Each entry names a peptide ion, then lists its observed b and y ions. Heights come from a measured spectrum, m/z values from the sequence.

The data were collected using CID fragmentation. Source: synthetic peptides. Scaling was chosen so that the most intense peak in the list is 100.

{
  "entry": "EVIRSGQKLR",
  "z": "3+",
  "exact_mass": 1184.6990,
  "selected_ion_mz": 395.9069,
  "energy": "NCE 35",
  "peakList": [[898.510, 1, "b8"], [770.416, 1, "b7"], [688.410, 1, "y6"], [642.357, 1, "b6"], [601.378, 1, "y5"], [585.336, 1, "b5"], [544.357, 4, "y4"], [528.835, 2, "y9++"], [506.301, 4, "b9++"], [498.303, 3, "b4"], [479.301, 100, "y8++"], [449.759, 1, "b8++"], [422.759, 27, "y7++"], [416.298, 15, "y3"], [344.709, 3, "y6++"], [321.682, 1, "b6++"], [301.193, 3, "y5++"], [293.171, 1, "b5++"], [288.203, 17, "y2"], [249.655, 1, "b4++"], [229.118, 4, "b2"], [208.653, 3, "y3++"], [175.119, 6, "y1"]]
}

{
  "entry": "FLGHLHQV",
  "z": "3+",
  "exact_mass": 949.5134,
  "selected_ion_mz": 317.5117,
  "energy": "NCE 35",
  "peakList": [[705.383, 1, "b6"], [690.368, 1, "y6"], [633.347, 1, "y5"], [568.324, 1, "b5"], [496.288, 4, "y4"], [455.240, 1, "b4"], [417.224, 16, "b7++"], [402.230, 100, "y7++"], [383.204, 1, "y3"], [353.195, 16, "b6++"], [345.688, 99, "y6++"], [318.181, 1, "b3"], [284.666, 1, "b5++"], [261.160, 11, "b2"], [248.648, 1, "y4++"], [246.145, 3, "y2"], [228.124, 9, "b4++"], [192.106, 1, "y3++"], [118.086, 2, "y1"]]
}

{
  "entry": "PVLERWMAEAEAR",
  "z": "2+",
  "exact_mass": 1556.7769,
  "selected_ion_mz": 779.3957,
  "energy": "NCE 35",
  "peakList": [[1383.673, 14, "b12"], [1312.635, 100, "b11"], [1248.579, 1, "y10"], [1183.593, 13, "b10"], [1119.536, 2, "y9"], [1112.556, 59, "b9"], [983.513, 9, "b8"], [963.435, 45, "y8"], [912.476, 12, "b7"], [781.436, 1, "b6"], [730.869, 9, "y12++"], [692.340, 4, "b12++"], [681.335, 8, "y11++"], [656.821, 8, "b11++"], [646.315, 17, "y6"], [624.793, 4, "y10++"], [595.356, 18, "b5"], [592.300, 8, "b10++"], [575.278, 9, "y5"], [560.272, 34, "y9++"], [556.781, 4, "b9++"], [492.260, 3, "b8++"], [482.221, 1, "y8++"], [446.236, 37, "y4"], [439.255, 3, "b4"], [391.221, 2, "b6++"], [389.182, 1, "y7++"], [375.199, 4, "y3"], [310.213, 3, "b3"], [246.156, 40, "y2"]]
}

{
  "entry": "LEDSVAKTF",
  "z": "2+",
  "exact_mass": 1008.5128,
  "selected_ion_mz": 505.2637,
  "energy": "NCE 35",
  "peakList": [[896.436, 5, "y8"], [844.441, 27, "b8"], [767.393, 100, "y7"], [743.393, 20, "b7"], [652.366, 19, "y6"], [615.298, 10, "b6"], [565.334, 14, "y5"], [544.261, 19, "b5"], [466.266, 60, "y4"], [445.193, 9, "b4"], [422.724, 5, "b8++"], [395.229, 18, "y3"], [384.200, 1, "y7++"], [372.200, 1, "b7++"], [358.161, 19, "b3"], [326.687, 1, "y6++"], [283.171, 1, "y5++"], [267.134, 21, "y2"], [243.134, 44, "b2"], [166.086, 13, "y1"]]
}

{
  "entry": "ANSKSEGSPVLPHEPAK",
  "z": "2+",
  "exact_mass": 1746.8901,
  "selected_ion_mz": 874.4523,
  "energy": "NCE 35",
  "peakList": [[1601.792, 1, "b16"], [1475.785, 2, "y14"], [1433.702, 32, "b14"], [1347.690, 30, "y13"], [1304.659, 9, "b13"], [1260.658, 11, "y12"], [1167.600, 2, "b12"], [1131.616, 31, "y11"], [1074.594, 13, "y10"], [1070.548, 59, "b11"], [987.562, 64, "y9"], [957.464, 10, "b10"], [890.509, 1, "y8"], [858.395, 4, "b9"], [801.400, 11, "b16++"], [791.441, 24, "y7"], [781.912, 19, "y15++"], [765.881, 5, "b15++"], [761.342, 28, "b8"], [738.396, 11, "y14++"], [717.355, 6, "b14++"], [678.357, 100, "y6"], [674.349, 7, "y13++"], [674.310, 7, "b7"], [652.833, 1, "b13++"], [630.833, 1, "y12++"], [617.289, 10, "b6"], [584.304, 1, "b12++"], [581.304, 7, "y5"], [566.311, 2, "y11++"], [494.285, 2, "y9++"], [488.246, 6, "b5"], [479.235, 1, "b10++"], [444.245, 6, "y4"], [429.701, 1, "b9++"], [401.214, 2, "b4"], [381.175, 1, "b8++"], [315.203, 19, "y3"], [273.119, 1, "b3"]]
}

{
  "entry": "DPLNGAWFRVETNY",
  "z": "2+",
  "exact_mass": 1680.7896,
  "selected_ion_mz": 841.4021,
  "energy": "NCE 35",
  "peakList": [[1500.723, 2, "b13"], [1469.717, 1, "y12"], [1386.680, 10, "b12"], [1356.633, 7, "y11"], [1285.632, 15, "b11"], [1242.590, 22, "y10"], [1185.569, 10, "y9"], [1156.590, 12, "b10"], [1114.532, 24, "y8"], [1057.521, 13, "b9"], [928.452, 27, "y7"], [901.420, 12, "b8"], [783.889, 23, "y13++"], [781.384, 55, "y6"], [754.352, 17, "b7"], [750.865, 100, "b13++"], [735.362, 14, "y12++"], [693.844, 33, "b12++"], [643.320, 11, "b11++"], [625.283, 7, "y5"], [593.288, 2, "y9++"], [568.273, 13, "b6"], [529.264, 4, "b9++"], [526.214, 5, "y4"], [497.235, 10, "b5"], [464.730, 2, "y7++"], [440.214, 7, "b4"], [397.172, 8, "y3"], [326.171, 7, "b3"], [296.124, 4, "y2"]]
}